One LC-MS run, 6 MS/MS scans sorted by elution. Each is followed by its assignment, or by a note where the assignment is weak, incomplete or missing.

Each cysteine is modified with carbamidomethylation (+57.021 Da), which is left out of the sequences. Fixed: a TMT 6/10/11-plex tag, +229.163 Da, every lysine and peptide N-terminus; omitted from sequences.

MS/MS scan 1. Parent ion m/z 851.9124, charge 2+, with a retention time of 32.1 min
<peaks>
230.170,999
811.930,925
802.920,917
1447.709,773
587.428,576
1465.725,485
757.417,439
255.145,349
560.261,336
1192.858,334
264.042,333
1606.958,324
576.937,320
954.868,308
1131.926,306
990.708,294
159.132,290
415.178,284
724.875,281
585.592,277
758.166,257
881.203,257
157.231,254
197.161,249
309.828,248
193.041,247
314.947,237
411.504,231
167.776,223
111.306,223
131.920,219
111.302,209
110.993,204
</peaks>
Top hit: KCS[Phospho]QTQCPR [low]; else KCSQT[Phospho]QCPR [low]
The site of the modification is ambiguous.
Source protein: Protein PML (PML, P29590)
Interpreted peaks under the best match:
230.170,intact tag
255.145,y2-NH3
415.178,y3-NH3
560.261,y4
587.428,b1
802.920,precursor-H3PO4(2+)

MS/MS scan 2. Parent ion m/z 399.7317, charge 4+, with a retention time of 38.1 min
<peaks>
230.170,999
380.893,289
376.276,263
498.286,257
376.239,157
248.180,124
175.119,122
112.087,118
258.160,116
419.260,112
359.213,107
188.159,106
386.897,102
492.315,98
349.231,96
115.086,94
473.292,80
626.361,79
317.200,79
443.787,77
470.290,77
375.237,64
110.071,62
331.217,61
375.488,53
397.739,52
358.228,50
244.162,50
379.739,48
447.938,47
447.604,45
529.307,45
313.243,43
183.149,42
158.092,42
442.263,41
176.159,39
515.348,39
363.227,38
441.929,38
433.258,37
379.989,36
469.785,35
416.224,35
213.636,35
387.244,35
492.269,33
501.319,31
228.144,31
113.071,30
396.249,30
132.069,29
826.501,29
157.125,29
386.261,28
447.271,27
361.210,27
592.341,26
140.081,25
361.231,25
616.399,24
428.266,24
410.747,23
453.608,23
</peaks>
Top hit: ERPLS[Phospho]ATRK [very high]
Mass error: +0.9 ppm | Source protein: Katanin-interacting protein (KATNIP, O60303) | Order not fixed by the main ion series: P3-L4, S5-R8
Interpreted peaks:
112.087,imm. R-NH3
230.170,intact tag
258.160,b2(2+)
331.217,a1
359.213,b1
363.227,b4(2+)
375.237,precursor-H3PO4(4+)
375.488,precursor-H3PO4(4+)+i
376.276,y1
387.244,y5-H3PO4(2+)
397.739,b5-H3PO4(2+)
433.258,b6-H3PO4(2+)
443.787,y6-H3PO4(2+)
492.315,y7-H3PO4(2+)
498.286,b2-NH3
515.348,y2-NH3
616.399,y3-NH3

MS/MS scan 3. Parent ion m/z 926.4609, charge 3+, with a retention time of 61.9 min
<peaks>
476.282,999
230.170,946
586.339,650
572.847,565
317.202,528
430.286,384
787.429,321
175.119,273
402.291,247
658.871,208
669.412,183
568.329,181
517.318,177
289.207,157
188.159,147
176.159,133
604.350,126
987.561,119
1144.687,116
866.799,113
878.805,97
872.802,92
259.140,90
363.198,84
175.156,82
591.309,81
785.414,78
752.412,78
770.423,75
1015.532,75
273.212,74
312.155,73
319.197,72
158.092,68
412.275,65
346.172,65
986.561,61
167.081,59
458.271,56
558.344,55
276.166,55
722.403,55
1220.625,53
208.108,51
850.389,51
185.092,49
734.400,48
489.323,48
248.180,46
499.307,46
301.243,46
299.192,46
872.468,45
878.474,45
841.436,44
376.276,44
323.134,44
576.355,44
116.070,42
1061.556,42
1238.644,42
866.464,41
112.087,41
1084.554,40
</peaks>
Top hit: SISSPS[Phospho]VSSETM[Oxidation]DKPVDLSTR [low]; else SISS[Phospho]PSVSSETM[Oxidation]DKPVDLSTR [very low]; else SISSPSVS[Phospho]SETM[Oxidation]DKPVDLSTR [very low]; else SISSPSVSSET[Phospho]M[Oxidation]DKPVDLSTR [very low]
The site of the modification is ambiguous.
Source protein: E3 SUMO-protein ligase RanBP2 (RANBP2, P49792)
Interpreted peaks under the best match:
112.087,imm. R-NH3
158.092,y1-NH3
167.081,internal-SP-H2O
175.119,y1
185.092,internal-SP
230.170,intact tag
259.140,y2-NH3
276.166,y2
289.207,a1
312.155,internal-PVD
317.202,b1
346.172,y3-NH3
363.198,y3
402.291,a2
412.275,b2-H2O
430.286,b2
458.271,y4-H2O
476.282,y4
489.323,a3
499.307,b3-H2O
517.318,b3
572.847,y8(2+)
576.355,a4
586.339,b4-H2O
591.309,y5
604.350,b4
669.412,internal-DKPV
770.423,b6-H3PO4
787.429,y7
850.389,b6-H2O
1144.687,y8

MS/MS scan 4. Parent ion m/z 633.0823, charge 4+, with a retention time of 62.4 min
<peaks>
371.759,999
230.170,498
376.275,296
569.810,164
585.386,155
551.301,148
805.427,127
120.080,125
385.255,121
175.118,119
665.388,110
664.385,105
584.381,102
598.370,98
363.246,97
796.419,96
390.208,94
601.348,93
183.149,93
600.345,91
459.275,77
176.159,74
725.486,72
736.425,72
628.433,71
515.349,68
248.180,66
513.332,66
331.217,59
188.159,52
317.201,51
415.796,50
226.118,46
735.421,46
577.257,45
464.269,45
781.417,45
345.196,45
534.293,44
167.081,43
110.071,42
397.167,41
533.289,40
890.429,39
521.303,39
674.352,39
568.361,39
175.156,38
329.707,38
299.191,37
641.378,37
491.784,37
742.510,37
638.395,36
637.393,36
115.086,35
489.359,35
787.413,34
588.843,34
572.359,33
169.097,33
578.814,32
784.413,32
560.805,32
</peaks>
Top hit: TQLS[Phospho]QGRSS[Phospho]PQLDPLRK [moderate]; else TQLS[Phospho]QGRS[Phospho]SPQLDPLRK [very low]; else TQLSQGRS[Phospho]S[Phospho]PQLDPLRK [very low]
The site of the modification is ambiguous.
Source protein: Protein LSM14 homolog A (LSM14A, Q8ND56)
Interpreted peaks under the best match:
230.170,intact tag
331.217,b1
363.246,y4-NH3(2+)
371.759,y4(2+)
376.275,y1
459.275,b2
491.784,b7-H3PO4(2+)
515.349,y2-NH3
572.359,b3
598.370,y8(2+)
628.433,y3-NH3
641.378,b4-H3PO4
725.486,y4-NH3
742.510,y4

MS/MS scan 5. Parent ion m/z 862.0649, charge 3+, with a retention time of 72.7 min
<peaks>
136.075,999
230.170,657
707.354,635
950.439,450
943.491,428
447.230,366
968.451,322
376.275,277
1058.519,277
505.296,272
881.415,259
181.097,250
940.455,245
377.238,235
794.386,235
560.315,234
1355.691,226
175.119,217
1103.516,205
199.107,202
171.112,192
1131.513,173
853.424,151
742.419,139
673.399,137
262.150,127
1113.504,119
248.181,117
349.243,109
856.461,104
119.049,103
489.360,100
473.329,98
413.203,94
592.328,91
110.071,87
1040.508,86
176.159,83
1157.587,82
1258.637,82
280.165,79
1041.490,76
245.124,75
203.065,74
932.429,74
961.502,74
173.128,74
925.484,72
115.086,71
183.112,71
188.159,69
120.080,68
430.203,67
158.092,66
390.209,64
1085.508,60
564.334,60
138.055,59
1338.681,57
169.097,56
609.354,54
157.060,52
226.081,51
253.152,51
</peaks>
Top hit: FQSDSSSYPTVDSNS[Phospho]LLGQSR [very high]
Mass error: +1.4 ppm | Source protein: Serine/arginine repetitive matrix protein 2 (SRRM2, Q9UQ35) | Order not fixed by the main ion series: P9-S15
Interpreted peaks:
120.080,imm. F
136.075,imm. Y
158.092,y1-NH3
171.112,internal-LG
175.119,y1
181.097,internal-PT-H2O
199.107,internal-PT
203.065,internal-SD
230.170,intact tag
245.124,y2-NH3
262.150,y2
349.243,a1
377.238,b1
390.209,y3
413.203,internal-PTVD
430.203,y4-NH3
447.230,y4
505.296,b2
560.315,y5
564.334,a3
592.328,b3
673.399,y6
707.354,b4
742.419,y7-H3PO4
794.386,b5
853.424,a6
856.461,y8-H3PO4
881.415,b6
940.455,a7
943.491,y9-H3PO4
950.439,b7-H2O
968.451,b7
1058.519,y10-H3PO4
1103.516,a8
1113.504,b8-H2O
1131.513,b8
1157.587,y11-H3PO4
1258.637,y12-H3PO4
1355.691,y13-H3PO4

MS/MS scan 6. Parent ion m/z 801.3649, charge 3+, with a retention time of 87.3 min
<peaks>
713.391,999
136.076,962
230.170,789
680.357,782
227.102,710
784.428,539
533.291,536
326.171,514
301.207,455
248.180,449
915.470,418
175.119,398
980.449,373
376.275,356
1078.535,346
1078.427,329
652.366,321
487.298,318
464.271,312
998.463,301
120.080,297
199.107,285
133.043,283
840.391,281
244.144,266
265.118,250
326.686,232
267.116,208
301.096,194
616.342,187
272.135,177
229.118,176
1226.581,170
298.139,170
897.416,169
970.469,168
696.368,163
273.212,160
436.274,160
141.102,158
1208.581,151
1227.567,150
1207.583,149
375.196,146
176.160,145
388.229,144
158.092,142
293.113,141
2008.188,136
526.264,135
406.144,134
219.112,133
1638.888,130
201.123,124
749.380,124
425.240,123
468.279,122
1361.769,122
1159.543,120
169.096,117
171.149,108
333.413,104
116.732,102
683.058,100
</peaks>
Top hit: AYS[Phospho]FCGTVEYMAPEVVNR [very high]
Mass error: +1.8 ppm | Order not fixed by the main ion series: S3-V8, V16-N17
Interpreted peaks:
120.080,imm. F
133.043,imm. C(cam)
136.076,imm. Y
141.102,internal-AP-CO
158.092,y1-NH3
169.096,internal-AP
175.119,y1
199.107,internal-PE-CO
201.123,internal-TV
227.102,internal-PE
229.118,internal-VE
230.170,intact tag
265.118,internal-EY-CO
272.135,y2-NH3
273.212,a1
293.113,internal-EY
298.139,internal-APE
301.207,b1
326.171,internal-PEV
388.229,y3
425.240,internal-PEVV
436.274,a2
464.271,b2
487.298,y4
533.291,b3-H3PO4
616.342,y5
680.357,b4-H3PO4
696.368,y6-NH3
713.391,y6
784.428,y7
840.391,b5-H3PO4
897.416,b6-H3PO4
915.470,y8
998.463,b7-H3PO4
1078.427,b7-H2O
1078.535,y9
1207.583,y10
1208.581,y10+i
1226.581,b9-H3PO4

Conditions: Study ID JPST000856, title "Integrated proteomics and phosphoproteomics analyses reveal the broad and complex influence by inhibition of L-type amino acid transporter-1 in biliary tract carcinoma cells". Species: Homo sapiens. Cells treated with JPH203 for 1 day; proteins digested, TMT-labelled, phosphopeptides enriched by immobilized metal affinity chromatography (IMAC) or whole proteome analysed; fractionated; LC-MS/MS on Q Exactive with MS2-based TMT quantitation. Experimental condition: strain: KKU-100; material: biliary tract cancer cells; extract: IMAC phosphopeptide enrichment. The digestion used trypsin. MS instrument: Q Exactive.